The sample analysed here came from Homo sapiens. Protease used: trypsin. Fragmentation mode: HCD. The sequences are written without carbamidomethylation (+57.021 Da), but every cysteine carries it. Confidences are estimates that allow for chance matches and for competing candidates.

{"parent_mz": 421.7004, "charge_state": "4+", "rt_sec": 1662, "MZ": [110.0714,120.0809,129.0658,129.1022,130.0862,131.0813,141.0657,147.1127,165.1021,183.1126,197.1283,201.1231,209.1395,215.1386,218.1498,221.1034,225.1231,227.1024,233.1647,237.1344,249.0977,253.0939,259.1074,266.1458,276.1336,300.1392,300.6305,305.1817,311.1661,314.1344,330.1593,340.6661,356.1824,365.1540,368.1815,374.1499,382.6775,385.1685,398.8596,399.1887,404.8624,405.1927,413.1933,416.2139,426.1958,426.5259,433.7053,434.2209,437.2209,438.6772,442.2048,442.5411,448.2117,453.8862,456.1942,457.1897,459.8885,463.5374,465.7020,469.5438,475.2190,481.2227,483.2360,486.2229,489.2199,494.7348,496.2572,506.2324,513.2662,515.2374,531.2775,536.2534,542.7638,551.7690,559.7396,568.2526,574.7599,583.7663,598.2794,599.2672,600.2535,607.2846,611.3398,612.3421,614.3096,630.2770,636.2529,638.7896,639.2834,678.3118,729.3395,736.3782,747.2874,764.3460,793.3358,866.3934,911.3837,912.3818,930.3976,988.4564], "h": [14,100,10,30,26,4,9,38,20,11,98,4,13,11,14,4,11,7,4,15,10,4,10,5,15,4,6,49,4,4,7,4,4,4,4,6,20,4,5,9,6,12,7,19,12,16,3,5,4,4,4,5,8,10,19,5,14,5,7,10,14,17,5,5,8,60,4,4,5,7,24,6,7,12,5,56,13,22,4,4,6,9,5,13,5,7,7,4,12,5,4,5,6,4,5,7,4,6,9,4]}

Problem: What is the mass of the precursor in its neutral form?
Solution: It comes to 1682.772 Da, via (m/z − 1.00728) × 4.

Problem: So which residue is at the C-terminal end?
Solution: Lysine (K).

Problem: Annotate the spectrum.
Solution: 110.0714 immonium H, 120.0809 immonium F, 129.1022 y1-18, 130.0862 y1-17, 147.1127 y1, 201.1231 y2-17, 209.1395 internal HV-28, 215.1386 a2, 218.1498 y2, 225.1231 b2-18, 227.1024 internal PE, 237.1344 internal HV, 253.0939 internal HD, 276.1336 internal FQ, 305.1817 y3, 314.1344 internal PES, 385.1685 internal PESA, 413.1933 internal FQH, 416.2139 y4-18, 433.7053 y8-64(2+), 434.2209 y4, 437.2209 b7-18(2+), 457.1897 y8-17(2+), 465.7020 y8(2+), 481.2227 y12(3+), 483.2360 y9-64(2+), 489.2199 internal HVHD, 494.7348 b8-18(2+), 506.2324 y9-18(2+), 513.2662 y5-18, 515.2374 y9(2+), 531.2775 y5, 551.7690 y10-64(2+), 568.2526 b9-18(2+), 574.7599 y10-18(2+), 583.7663 y10(2+), 614.3096 y6-64, 638.7896 y11-18(2+), 639.2834 y11-17(2+), 678.3118 y6, 729.3395 y7-64, 736.3782 b6-18, 793.3358 y7, 866.3934 y8-64, 912.3818 y8-18, 930.3976 y8, 988.4564 b8-18

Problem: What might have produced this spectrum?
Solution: ELFQHVHDM(ox)PESAK
Confidence in the match: confident, 99%
Competing matches: none found